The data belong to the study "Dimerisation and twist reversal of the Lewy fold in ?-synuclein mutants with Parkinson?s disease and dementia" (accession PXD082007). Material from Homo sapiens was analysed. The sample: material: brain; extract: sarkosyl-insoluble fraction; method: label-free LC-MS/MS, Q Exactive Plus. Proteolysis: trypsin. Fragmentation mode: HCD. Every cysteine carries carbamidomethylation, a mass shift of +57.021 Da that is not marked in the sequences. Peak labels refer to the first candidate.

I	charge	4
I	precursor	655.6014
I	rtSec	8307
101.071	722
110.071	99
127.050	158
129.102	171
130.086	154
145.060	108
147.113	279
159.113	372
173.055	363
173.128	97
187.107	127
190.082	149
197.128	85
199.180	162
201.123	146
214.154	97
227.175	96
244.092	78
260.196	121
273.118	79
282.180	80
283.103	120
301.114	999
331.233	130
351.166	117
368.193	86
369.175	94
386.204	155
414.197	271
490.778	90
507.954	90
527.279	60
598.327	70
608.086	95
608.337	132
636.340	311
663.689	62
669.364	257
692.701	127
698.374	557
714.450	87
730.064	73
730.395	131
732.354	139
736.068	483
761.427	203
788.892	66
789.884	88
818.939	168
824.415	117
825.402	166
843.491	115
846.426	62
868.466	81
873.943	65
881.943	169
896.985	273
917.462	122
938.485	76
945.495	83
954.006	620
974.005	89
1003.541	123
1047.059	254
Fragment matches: 147.113 = y1; 260.196 = y2; 331.233 = y3; 714.450 = y7; 843.491 = y8; 490.778 = y9^2; 761.427 = y14^2; 507.954 = y14^3; 818.939 = y15^2; 868.466 = y16^2; 896.985 = y17^2; 598.327 = y17^3; 954.006 = y18^2; 636.340 = y18^3; 1003.541 = y19^2; 669.364 = y19^3; 1047.059 = y20^2; 698.374 = y20^3; 736.068 = y21^3; 173.055 = b2; 301.114 = b3; 414.197 = b4; 527.279 = b5; 129.102 = y1-18; 130.086 = y1-17; 945.495 = y18-17^2; 283.103 = b3-18; 145.060 = a2; 273.118 = a3; 386.204 = a4; 159.113 = internal SV-28; 173.128 = internal LS-28; 187.107 = internal SV; 199.180 = internal IL-28; 201.123 = internal LS; 227.175 = internal IL; 244.092 = internal DQ; 101.071 = immonium Q; 110.071 = immonium H
Peptide call: GDQILSVNGVDLRNASHEQAAIALK (99%)
Modified residues: none
Monoisotopic mass: 2618.3776 Da
Share of listed intensity explained: 77%
Bonds covered: 16 of 24
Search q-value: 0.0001
From protein: Disks large homolog 4 (DLG4, P78352)
Taxon: Homo sapiens
Precursor neutral mass: 2618.376 Da